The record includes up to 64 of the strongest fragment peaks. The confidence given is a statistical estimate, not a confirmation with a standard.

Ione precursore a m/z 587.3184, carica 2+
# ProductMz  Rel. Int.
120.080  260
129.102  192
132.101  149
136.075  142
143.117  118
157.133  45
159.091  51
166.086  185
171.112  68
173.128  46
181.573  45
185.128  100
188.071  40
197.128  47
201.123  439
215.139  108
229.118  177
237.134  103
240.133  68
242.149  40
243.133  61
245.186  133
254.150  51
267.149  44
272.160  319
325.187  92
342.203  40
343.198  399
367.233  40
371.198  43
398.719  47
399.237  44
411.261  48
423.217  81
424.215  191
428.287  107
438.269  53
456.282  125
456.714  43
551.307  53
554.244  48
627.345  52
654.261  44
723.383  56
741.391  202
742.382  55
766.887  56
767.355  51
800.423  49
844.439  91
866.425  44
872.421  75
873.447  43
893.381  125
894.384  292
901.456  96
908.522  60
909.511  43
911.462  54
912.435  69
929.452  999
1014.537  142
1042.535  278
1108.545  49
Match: ELRVENMGLL, 0.99
Elemental formula: C50H88N14O16S; Precursor mass error: -0.1 ppm; Bonds covered: 7 of 9; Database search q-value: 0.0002; Protein's organism: Homo sapiens; Neutral mass: 1172.622 Da; Order not fixed by the main ion series: E1-L2, V4-E5
Identified fragments:
132.101 → y1
215.139 → a2
243.133 → b2
245.186 → y2
371.198 → b6++
399.237 → b3
456.714 → b8-NH3++
627.345 → b5
723.383 → b6-H2O
741.391 → b6
844.439 → a7
872.421 → b7
901.456 → a8
912.435 → b8-NH3
929.452 → b8
1014.537 → a9
1042.535 → b9

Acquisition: Taxonomy: Homo sapiens. Proteins were digested with chymotrypsin. Instrument and fragmentation method: Orbitrap Eclipse, HCD.